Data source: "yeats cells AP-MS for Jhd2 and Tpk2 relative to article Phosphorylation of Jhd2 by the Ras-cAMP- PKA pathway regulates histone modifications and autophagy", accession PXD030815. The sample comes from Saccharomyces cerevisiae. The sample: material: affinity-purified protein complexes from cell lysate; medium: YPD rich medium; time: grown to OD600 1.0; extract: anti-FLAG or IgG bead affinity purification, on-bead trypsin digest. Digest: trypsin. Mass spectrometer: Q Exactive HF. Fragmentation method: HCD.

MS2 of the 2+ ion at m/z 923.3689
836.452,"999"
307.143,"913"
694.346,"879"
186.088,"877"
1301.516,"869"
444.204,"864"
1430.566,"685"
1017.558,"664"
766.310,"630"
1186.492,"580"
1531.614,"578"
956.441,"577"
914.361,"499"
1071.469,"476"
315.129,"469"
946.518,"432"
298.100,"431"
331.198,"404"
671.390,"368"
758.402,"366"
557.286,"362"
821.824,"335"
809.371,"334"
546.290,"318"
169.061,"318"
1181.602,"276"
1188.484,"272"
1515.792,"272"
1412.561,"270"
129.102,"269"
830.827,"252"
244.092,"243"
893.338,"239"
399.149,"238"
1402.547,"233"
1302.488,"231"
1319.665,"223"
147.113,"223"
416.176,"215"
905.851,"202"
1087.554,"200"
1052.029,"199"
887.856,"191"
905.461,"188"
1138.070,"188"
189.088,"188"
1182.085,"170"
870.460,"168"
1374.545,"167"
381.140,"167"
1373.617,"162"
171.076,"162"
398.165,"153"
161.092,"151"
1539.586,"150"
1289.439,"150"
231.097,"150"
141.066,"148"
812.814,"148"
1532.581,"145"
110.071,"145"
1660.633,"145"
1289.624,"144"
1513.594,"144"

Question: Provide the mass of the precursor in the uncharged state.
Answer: By the relation M = (m/z − 1.00728) × 2, M is 1844.723 Da.

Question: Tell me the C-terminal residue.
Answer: Lysine, symbol K.

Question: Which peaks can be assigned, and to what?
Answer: y1 +K at 147.113, y2 +C[+57.0215] at 307.143, y3 +H at 444.204, y4 +L at 557.286, y5 +H at 694.346, y6 +D at 809.371, y7 +F at 956.441, y8 +D at 1071.469, y9 +D at 1186.492, y10 +D at 1301.516, y11 +E at 1430.566, y12 +T at 1531.614, y12++ at 766.310, y13++ +E at 830.827, y14++ +N at 887.856, b2 +AN at 186.088, b3 +E at 315.129, b4 +T at 416.176, b12 at 1402.547, b13 +H at 1539.586, y1-H2O at 129.102, y11-H2O at 1412.561, y12-H2O at 1513.594, y13-H2O++ at 821.824, b2-NH3 at 169.061, b3-NH3 at 298.100, b4-H2O at 398.165, b4-NH3 at 399.149, a12 at 1374.545, prec-H2O++ at 914.361, internal ET at 231.097, internal NE at 244.092, Imm-H at 110.071

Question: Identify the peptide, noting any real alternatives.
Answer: ANETEDDDFDHLHC[+57.0215]K, 99%

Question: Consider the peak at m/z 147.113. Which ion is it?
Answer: The identity of the m/z 147.113 peak is y1: the last residue (K), charge 1+.

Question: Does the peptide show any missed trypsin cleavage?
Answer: No, none.

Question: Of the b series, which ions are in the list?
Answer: b2, b3, b4, b12 and b13.

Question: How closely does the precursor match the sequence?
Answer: The calculated value is m/z 923.3709, and the resulting error is -2.1 ppm.